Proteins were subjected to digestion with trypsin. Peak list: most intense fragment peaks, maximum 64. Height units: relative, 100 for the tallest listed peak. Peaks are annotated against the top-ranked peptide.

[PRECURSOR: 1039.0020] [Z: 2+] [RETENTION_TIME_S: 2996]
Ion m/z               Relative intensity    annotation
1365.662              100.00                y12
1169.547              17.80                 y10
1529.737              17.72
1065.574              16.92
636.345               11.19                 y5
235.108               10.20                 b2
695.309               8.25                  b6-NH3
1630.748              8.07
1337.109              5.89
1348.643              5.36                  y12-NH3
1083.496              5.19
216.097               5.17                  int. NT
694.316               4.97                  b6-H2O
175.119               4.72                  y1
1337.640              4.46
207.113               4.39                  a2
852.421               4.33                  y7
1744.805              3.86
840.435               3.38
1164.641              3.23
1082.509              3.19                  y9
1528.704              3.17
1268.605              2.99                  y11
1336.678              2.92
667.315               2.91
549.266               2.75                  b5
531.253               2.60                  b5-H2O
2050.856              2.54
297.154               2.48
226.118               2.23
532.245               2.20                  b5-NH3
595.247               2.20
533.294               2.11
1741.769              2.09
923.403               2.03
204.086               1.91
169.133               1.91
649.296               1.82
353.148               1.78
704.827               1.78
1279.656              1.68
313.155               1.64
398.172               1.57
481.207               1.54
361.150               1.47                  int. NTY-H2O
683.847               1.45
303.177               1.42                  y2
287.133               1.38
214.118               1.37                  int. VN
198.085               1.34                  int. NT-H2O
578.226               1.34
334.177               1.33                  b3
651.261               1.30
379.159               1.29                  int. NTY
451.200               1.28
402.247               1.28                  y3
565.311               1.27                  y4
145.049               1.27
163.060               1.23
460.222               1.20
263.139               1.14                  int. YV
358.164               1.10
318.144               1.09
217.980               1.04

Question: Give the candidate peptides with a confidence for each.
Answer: AYVNTYPVSTETDAYVQR
Confidence in the match: very high
Could also be: none found

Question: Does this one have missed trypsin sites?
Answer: Zero missed sites.

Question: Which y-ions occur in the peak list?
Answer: y1, y2, y3, y4, y5, y7, y9, y10, y11 and y12.

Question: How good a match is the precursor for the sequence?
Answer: From the calculated m/z, 1038.9973, an error of +4.5 ppm follows.

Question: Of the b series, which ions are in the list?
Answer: b2, b3 and b5.